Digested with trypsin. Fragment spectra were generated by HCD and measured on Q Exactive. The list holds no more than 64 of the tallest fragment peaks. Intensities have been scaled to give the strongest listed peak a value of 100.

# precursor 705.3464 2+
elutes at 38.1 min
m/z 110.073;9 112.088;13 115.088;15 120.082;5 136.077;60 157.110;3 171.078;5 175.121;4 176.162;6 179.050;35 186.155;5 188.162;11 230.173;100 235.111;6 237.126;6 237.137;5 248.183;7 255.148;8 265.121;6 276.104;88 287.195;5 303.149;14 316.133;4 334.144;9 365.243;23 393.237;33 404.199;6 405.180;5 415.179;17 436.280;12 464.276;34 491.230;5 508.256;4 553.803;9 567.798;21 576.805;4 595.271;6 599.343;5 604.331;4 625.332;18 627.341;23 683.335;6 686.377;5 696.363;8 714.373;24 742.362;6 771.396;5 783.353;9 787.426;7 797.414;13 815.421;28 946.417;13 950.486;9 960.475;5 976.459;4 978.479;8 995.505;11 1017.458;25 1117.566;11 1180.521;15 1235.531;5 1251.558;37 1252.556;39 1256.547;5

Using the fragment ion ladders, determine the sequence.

The neutral mass calculated from the precursor m/z 705.3464 and charge 2+ is 1408.678 Da.

The y-ion series, read from the C-terminus, with a start of 19.018 (water plus a proton):
y1 179.050: +160.032 = C(+57.02)
y2 276.104: +97.054 = P
y4 595.271: +319.167 = possibly R + Y (order not shown)
y6 783.353: +188.082 = possibly S + T (order not shown)
y7 946.417: +163.064 = Y
y8 1017.458: +71.041 = A
Difference between MH+ and the last y ion: 392.23 = Y with the terminal +229.16

For the b series, read from the N-terminus and start from a proton (1.007):
b1 393.237: +392.230 = Y with the terminal +229.16
b2 464.276: +71.039 = A
b3 627.341: +163.065 = Y
b4 714.373: +87.032 = S
b5 815.421: +101.048 = T
b6 978.479: +163.058 = Y
Between the last b ion and the whole peptide (MH+ - H2O): 413.20 = a gap (residues unknown)

From b 978.479, y 276.104 and the neutral mass: 156.11 = R

The peptide (tmt)-YAYSTYRPC(cam) is the match, with a theoretical mass of 1408.665 Da.

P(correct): 99%
Fragment matches: 112.088 [R-NH3 immonium], 136.077 [Y immonium], 179.050 [y1], 230.173 [whole tag], 235.111 [int(AY)], 237.126 [int(TY-CO)], 265.121 [int(TY)], 276.104 [y2], 365.243 [a1], 393.237 [b1], 415.179 [y3-NH3], 436.280 [a2], 464.276 [b2], 508.256 [int(STYR)], 567.798 [b7++], 595.271 [y4], 599.343 [a3], 627.341 [b3], 686.377 [a4], 696.363 [b4-H2O], 714.373 [b4], 783.353 [y6], 787.426 [a5], 797.414 [b5-H2O], 815.421 [b5], 946.417 [y7], 950.486 [a6], 960.475 [b6-H2O], 978.479 [b6], 1017.458 [y8], 1117.566 [b7-NH3]